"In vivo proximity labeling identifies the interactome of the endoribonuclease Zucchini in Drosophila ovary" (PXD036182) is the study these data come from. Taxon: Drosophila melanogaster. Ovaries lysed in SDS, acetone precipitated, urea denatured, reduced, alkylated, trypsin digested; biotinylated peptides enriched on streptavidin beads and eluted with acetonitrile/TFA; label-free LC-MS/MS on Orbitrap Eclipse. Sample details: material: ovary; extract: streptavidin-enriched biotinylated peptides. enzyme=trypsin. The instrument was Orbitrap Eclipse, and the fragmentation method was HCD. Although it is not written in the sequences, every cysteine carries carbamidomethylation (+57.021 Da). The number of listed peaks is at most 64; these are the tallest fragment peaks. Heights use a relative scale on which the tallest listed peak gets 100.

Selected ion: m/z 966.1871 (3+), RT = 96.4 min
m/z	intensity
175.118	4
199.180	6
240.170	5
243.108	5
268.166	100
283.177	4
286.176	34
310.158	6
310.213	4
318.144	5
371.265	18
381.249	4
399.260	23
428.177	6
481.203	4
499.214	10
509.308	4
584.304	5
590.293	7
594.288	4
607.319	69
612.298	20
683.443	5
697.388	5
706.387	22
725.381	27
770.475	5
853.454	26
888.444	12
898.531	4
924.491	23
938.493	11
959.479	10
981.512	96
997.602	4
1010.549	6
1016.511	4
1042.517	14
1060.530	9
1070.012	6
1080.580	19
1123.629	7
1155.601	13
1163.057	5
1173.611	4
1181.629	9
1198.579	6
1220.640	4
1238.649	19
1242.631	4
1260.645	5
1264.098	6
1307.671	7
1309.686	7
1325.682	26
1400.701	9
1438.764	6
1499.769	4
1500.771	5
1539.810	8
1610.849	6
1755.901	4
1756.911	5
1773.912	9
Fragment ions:
175.118: y1
607.319: y5
706.387: y6
853.454: y7
924.491: y8
981.512: y9
1080.580: y10
1181.629: y11
1238.649: y12
1325.682: y13
1438.764: y14
1539.810: y15
1610.849: y16
1773.912: y17
286.176: b3
399.260: b4
697.388: b8
1010.549: b11
1123.629: b12
590.293: y5-NH3
1220.640: y12-H2O
1307.671: y13-H2O
1755.901: y17-H2O
268.166: b3-H2O
381.249: b4-H2O
371.265: a4
428.177: int(PGGSE)
499.214: int(PGGSEA)
1756.911: y17-H2O iso1
Possible sequences:
1) ATLIPGGSEALIYATLSGTVGAFVPFTSR (prob. 99%)
Modified residues: none
Formula: C133H210N32O40
Error: +0.4 ppm
Share of listed intensity explained: 70%
Backbone bonds with an ion: 18 of 28
Source protein: Splicing factor 3B subunit 3 (Sf3b3, Q9W0M7)
Organism: Drosophila melanogaster
Order taken from the database: A1-L3, P5-S8, E9-L11, P25-S28